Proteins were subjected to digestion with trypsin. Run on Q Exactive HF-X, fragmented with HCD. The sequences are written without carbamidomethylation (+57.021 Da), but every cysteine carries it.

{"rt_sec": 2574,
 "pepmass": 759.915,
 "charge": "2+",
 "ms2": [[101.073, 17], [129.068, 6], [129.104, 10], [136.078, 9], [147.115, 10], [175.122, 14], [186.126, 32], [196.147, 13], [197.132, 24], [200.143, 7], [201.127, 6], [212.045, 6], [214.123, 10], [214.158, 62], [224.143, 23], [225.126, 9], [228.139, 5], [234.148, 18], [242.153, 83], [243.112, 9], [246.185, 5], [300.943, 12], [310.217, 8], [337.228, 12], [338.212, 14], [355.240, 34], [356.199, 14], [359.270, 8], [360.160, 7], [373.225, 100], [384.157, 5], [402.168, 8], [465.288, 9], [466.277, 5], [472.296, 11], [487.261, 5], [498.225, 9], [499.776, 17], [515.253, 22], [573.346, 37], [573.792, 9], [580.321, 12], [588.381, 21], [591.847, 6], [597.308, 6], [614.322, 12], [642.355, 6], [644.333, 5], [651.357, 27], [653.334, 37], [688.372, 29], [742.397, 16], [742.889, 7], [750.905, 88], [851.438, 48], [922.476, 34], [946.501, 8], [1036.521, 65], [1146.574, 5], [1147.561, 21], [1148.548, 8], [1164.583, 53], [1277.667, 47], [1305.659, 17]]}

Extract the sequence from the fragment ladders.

The precursor's neutral mass is 1517.815 Da, given m/z 759.915 and charge 2+.

y series, read from the C-terminus, beginning at water plus a proton (19.018):
y1 175.122: +156.104 = R
y3 373.225: +198.103 = a mass that would fit P + T
y4 472.296: +99.071 = V
y5 573.346: +101.050 = T
y6 688.372: +115.026 = D
y7 851.438: +163.066 = Y
y8 922.476: +71.038 = A
y9 1036.521: +114.045 = N
y10 1164.583: +128.062 = Q
y11 1277.667: +113.084 = L/I
From the last y ion up to MH+: 241.16 = a mass that would fit L/I + Q

b ladder from the N-terminus, baseline proton = 1.007:
b2 242.153: +241.146 = a mass that would fit L/I + Q
b3 355.240: +113.087 = L/I

Together the steps give [gap 241.146]LQNAYDTV[gap 198.103]R, with each open stretch written as its mass. I and L are not distinguished.

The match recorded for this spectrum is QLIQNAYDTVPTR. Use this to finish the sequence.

QL accounts for the 241.146 gap (calc. 241.143).
PT accounts for the 198.103 gap (calc. 198.100).
The whole peptide comes to 1517.784 Da, against 1517.815 measured.

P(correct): 90%
Annotated peaks: 101.07 a1 | 136.08 immonium Y | 175.12 y1 | 197.13 int(VP) | 201.13 int(TV) | 214.16 a2 | 224.14 b2-H2O | 225.13 b2-NH3 | 242.15 b2 | 243.11 int(QN) | 337.23 b3-H2O | 338.21 b3-NH3 | 355.24 b3 | 356.20 y3-NH3 | 373.23 y3 | 465.29 b4-H2O | 466.28 b4-NH3 | 472.30 y4 | 573.35 y5 | 573.79 y10-H2O^2 | 580.32 b5-NH3 | 651.36 b6-NH3 | 688.37 y6 | 750.91 parent-H2O^2 | 851.44 y7 | 922.48 y8 | 1036.52 y9 | 1147.56 y10-NH3 | 1164.58 y10 | 1277.67 y11